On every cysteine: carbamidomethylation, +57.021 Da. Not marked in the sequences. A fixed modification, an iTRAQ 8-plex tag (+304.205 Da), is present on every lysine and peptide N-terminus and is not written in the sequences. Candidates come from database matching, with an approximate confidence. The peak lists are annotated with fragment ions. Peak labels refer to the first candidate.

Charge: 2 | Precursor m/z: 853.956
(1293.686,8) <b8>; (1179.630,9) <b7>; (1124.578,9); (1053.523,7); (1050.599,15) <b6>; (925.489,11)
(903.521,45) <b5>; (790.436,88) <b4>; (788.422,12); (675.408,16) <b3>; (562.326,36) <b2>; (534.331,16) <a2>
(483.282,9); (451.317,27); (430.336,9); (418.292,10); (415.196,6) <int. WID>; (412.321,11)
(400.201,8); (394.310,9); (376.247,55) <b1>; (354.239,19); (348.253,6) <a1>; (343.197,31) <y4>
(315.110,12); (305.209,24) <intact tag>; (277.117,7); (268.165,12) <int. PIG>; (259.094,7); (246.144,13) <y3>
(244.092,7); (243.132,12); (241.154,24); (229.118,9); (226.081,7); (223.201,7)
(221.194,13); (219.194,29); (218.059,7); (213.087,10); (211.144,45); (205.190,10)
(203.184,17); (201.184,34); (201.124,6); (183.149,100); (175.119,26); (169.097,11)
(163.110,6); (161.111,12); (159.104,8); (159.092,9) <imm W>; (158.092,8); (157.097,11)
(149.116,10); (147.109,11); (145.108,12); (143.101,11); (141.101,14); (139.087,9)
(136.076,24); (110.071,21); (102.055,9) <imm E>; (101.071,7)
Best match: AWIDLFENAPIGG (0.99)
Modifications: only the fixed ones
Intensity explained: 36%
Bonds covered: 10 of 12
Protein's organism: Phaeodactylum tricornutum
Peptide ends: one end was not made by the enzyme
Residues the ladder does not order: I11-G13

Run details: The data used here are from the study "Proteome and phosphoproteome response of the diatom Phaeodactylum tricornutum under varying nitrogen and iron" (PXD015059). Derived from Phaeodactylum tricornutum. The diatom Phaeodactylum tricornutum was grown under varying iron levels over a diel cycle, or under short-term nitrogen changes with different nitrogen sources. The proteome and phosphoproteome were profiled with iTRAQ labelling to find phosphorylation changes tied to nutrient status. Sample conditions: material: cells. The protease here was trypsin. Instrument of acquisition: LTQ Orbitrap Velos.